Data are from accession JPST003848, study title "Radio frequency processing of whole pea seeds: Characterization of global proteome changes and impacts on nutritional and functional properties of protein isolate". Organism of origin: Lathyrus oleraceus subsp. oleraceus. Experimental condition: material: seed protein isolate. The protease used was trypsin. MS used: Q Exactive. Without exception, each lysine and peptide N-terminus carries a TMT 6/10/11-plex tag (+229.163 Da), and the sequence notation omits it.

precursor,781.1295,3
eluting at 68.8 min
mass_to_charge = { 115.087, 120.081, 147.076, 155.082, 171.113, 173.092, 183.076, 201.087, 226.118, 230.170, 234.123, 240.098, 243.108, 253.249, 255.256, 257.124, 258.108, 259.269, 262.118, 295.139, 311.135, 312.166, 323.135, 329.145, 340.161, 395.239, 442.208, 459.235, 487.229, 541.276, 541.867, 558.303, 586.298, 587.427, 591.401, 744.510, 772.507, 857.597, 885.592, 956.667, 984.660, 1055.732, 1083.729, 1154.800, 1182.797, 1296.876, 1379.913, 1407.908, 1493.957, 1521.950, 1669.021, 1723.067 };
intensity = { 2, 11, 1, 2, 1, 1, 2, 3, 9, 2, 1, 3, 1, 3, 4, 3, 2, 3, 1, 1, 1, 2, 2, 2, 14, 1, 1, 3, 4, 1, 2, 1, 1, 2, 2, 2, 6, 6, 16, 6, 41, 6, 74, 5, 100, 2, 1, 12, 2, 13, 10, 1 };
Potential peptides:
1) KGQLVVVPQNFVVAEQAG (confidence 99%)
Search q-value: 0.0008; Cleavage: one end was not made by the enzyme; Stretches of unproven order: G2-Q3, P8-Q9, V12-Q16, A17-G18
Fragment assignments: y2 (147.076), b1 (587.427), b3 (772.507), b4 (885.592), b5 (984.660), b6 (1083.729), b7 (1182.797), b9 (1407.908), b10 (1521.950), b11 (1669.021), y3-H2O (257.124), y3-NH3 (258.108), a3 (744.510), a4 (857.597), a5 (956.667), a6 (1055.732), a7 (1154.800), a9 (1379.913), a10 (1493.957), int(VA) (171.113), int(AE-CO) (173.092), int(AE-H2O) (183.076), int(AE) (201.087), int(PQ) (226.118), int(NF-CO) (234.123), int(QN) (243.108), int(NF) (262.118), int(AEQ-H2O) (311.135), int(AEQ) (329.145), int(PQN) (340.161), int(PQNF) (487.229), int(PQNFV) (586.298), imm(F) (120.081), tag ion (230.170)